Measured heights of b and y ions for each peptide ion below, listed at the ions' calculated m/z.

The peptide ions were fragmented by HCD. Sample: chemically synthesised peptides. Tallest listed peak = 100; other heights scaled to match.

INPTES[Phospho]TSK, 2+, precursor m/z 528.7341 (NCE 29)
(147.113; 3.00) "y1"
(228.134; 50.00) "b2"
(415.171; 58.98) "y7^2"
(472.192; 4.00) "y8^2"
(829.334; 100.00) "y7"
(943.377; 6.00) "y8"

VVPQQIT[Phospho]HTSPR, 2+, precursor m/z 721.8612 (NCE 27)
(199.144; 3.00) "b2"
(272.172; 3.00) "y2"
(359.204; 2.00) "y3"
(597.310; 2.00) "y5"
(622.793; 100.00) "y10^2"
(672.327; 23.00) "y11^2"
(778.324; 1.00) "y6"
(1244.578; 8.00) "y10"

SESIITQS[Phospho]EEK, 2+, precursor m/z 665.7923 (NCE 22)
(147.113; 5.00) "y1"
(217.082; 49.00) "b2"
(276.155; 4.00) "y2"
(304.114; 31.01) "b3"
(417.198; 37.99) "b4"
(457.697; 4.00) "y7^2"
(530.282; 25.00) "b5"
(557.755; 27.00) "y9^2"
(572.196; 11.00) "y4"
(631.330; 6.00) "b6"
(700.255; 8.00) "y5"
(759.388; 6.00) "b7"
(801.303; 100.00) "y6"
(914.387; 96.00) "y7"
(1027.471; 18.99) "y8"
(1114.503; 60.99) "y9"

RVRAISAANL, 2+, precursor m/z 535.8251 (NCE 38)
(132.102; 20.84) "y1"
(246.145; 32.30) "y2"
(256.177; 4.17) "b2"
(298.703; 10.42) "b5^2"
(317.182; 3.12) "y3"
(342.219; 22.91) "b6^2"
(377.738; 42.70) "b7^2"
(412.278; 6.25) "b3"
(413.256; 73.97) "b8^2"
(470.278; 100.00) "b9^2"
(483.315; 2.08) "b4"
(596.399; 3.12) "b5"
(683.431; 6.25) "b6"
(754.468; 16.66) "b7"
(815.473; 3.12) "y8"
(825.505; 26.05) "b8"
(914.542; 11.46) "y9"
(939.548; 7.29) "b9"